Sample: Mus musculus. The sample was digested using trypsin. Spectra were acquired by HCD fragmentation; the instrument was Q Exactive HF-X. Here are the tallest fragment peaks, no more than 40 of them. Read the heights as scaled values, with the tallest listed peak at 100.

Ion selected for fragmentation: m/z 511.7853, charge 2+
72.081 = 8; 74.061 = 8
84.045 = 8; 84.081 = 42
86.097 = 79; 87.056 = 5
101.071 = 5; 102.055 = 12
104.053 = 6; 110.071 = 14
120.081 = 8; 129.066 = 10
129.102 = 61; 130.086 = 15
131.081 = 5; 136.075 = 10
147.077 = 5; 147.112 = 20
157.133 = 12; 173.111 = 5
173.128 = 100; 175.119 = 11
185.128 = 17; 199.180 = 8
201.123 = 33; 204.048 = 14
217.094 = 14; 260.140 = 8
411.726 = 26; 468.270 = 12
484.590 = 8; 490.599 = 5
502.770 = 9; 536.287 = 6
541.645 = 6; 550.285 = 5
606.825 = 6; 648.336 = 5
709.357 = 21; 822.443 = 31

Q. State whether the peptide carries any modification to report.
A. No, there is none to report.

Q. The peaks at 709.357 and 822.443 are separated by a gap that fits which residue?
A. The spacing of 113.086 matches leucine or isoleucine (L/I), whose residue mass is 113.084.

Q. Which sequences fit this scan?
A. SLIERYGGK
Probability correct: 99%

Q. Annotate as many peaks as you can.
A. 84.045 [imm(E-H2O)], 84.081 [imm(K-NH3)], 86.097 [imm(L/I)], 102.055 [imm(E)], 129.102 [y1-H2O], 130.086 [y1-NH3], 136.075 [imm(Y)], 147.112 [y1], 173.128 [a2], 201.123 [b2], 411.726 [y7++], 468.270 [y8++], 709.357 [y6], 822.443 [y7]

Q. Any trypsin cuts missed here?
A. The enzyme failed to cut after R5, giving a count of 1.

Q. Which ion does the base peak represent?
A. The m/z 173.128 peak is a2, meaning the first 2 residues (SL), charge 1+, minus CO.

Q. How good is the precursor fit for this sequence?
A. Expected m/z 511.7851; deviation +0.4 ppm.

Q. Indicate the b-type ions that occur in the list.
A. b2.